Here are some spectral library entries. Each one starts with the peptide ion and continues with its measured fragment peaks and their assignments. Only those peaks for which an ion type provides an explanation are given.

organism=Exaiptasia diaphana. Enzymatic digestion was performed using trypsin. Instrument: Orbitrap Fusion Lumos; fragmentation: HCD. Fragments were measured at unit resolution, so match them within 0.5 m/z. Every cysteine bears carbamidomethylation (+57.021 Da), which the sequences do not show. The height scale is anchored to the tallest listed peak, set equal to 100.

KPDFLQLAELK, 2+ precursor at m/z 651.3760
```text
120.14,80.34% (F immonium)
129.11,100.00% (y1-H2O)
147.17,44.31% (y1)
226.14,30.44% (b2)
242.17,21.71% (y2-H2O)
260.19,21.04% (y2)
341.17,18.49% (b3)
587.45,22.62% (y10++)
601.40,18.34% (b5)
642.62,26.12% (p-H2O++)
1173.72,24.70% (y10)
1174.68,16.88% (y10 13C)
```
Confidence: high, 99%

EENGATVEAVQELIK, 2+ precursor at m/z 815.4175
```text
129.10,92.77% (y1-H2O)
147.14,53.48% (y1)
231.16,29.65% (a2)
259.14,26.70% (b2)
355.23,36.95% (b3-H2O or y3-H2O)
412.23,56.00% (b4-H2O)
502.28,28.06% (y4)
630.53,28.73% (y5)
729.49,63.49% (y6)
800.53,51.10% (y7)
806.70,52.65% (p-H2O++)
883.43,44.66% (b9-H2O)
929.58,100.00% (y8)
930.67,48.06% (y8 13C)
1028.67,53.09% (y9)
1129.68,81.44% (y10)
1130.68,44.09% (y10 13C)
```
Confidence: high, 99%

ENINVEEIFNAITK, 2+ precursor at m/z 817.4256
```text
120.18,58.72% (F immonium)
129.24,38.50% (y1-H2O)
147.09,36.25% (y1)
226.08,49.45% (b2-H2O)
244.14,98.90% (b2)
248.28,36.15% (y2)
361.27,24.30% (y3)
453.28,27.81% (b4-H2O)
546.40,36.82% (y5)
552.31,35.80% (b5-H2O)
693.49,62.58% (y6)
806.69,40.86% (y7)
935.54,61.37% (y8)
936.45,27.68% (y8 13C)
1064.61,100.00% (y9)
1065.63,61.42% (y9 13C)
1163.66,40.18% (y10)
1277.73,56.21% (y11)
```
Confidence: high, 99%

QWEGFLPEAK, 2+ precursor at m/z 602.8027
```text
120.15,49.17% (F immonium)
129.14,72.14% (y1-H2O)
147.14,33.82% (y1)
159.10,19.40% (W immonium)
201.19,25.57% (y2-NH3)
218.14,44.36% (y2)
287.17,23.32% (a2)
297.15,20.88% (b2-H2O)
298.18,52.76% (b2-NH3)
427.29,18.13% (b3-NH3 or y4-NH3)
444.32,100.00% (y4)
445.32,33.09% (y4 13C)
484.20,26.18% (b4-NH3)
557.38,28.41% (y5)
630.33,20.80% (b5-H2O)
743.40,31.22% (b6-H2O)
761.52,38.18% (y7)
762.47,21.03% (y7 13C)
890.58,33.80% (y8)
891.49,16.72% (y8 13C)
969.49,17.28% (b8-H2O)
```
Confidence: high, 99%

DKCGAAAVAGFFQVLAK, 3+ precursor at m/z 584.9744
```text
120.10,100.00% (F immonium)
129.13,52.87% (y1-H2O)
147.12,31.00% (y1)
201.12,24.68% (y2-NH3)
314.25,26.47% (y3-NH3)
331.28,25.16% (y3)
430.33,22.49% (y4)
540.32,23.05% (y10++ or y5-H2O)
558.38,26.36% (y5)
603.29,31.58% (b6)
656.33,25.50% (b7-H2O)
674.36,92.61% (b7)
675.34,39.38% (b7 13C)
705.48,55.78% (y6)
706.42,25.60% (y6 13C)
773.41,40.18% (b8)
819.59,20.18% (y16++)
852.48,29.71% (y7)
901.45,25.65% (b10)
909.56,71.91% (y8)
910.55,45.31% (y8 13C)
980.59,48.74% (y9)
981.54,31.52% (y9 13C)
```
Confidence: high, 99%